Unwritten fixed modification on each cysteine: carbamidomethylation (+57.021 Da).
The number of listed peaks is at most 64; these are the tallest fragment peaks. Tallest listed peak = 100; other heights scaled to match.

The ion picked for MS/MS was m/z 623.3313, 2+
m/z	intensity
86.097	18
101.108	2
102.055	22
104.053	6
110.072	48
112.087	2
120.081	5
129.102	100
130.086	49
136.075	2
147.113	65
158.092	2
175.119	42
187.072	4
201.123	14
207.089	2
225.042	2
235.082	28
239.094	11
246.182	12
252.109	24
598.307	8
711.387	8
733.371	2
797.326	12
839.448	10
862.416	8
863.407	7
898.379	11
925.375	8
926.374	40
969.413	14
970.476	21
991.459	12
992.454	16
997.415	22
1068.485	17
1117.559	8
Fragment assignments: 175.119 y1 | 598.307 y5 | 711.387 y6 | 839.448 y7 | 1117.559 y9 | 158.092 y1-NH3 | 101.108 a1 | 86.097 Imm-L/I | 104.053 Imm-M | 110.072 Imm-H | 112.087 Imm-R-NH3 | 120.081 Imm-F
Possible peptides:
1. KFMQLTNAHR, probability 0.99
Elemental formula: C54H88N18O14S
Theoretical neutral mass: 1244.6448 Da
Matched intensity: 23%
Bonds covered: 5 of 9
Measured neutral mass: 1244.648 Da

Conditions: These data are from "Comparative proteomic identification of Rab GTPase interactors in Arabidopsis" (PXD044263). The sample is from Arabidopsis thaliana. Sample conditions: strain: Col-0; material: roots; treatment: naphthyl acetic acid; dose: 5 µM; time: 3 days after treatment (17 days growth); medium: 0.3x Murashige and Skoog, 1% sucrose, liquid; extract: anti-GFP co-immunoprecipitation of crosslinked microsomes. Protease: trypsin. Data acquired on Q Exactive.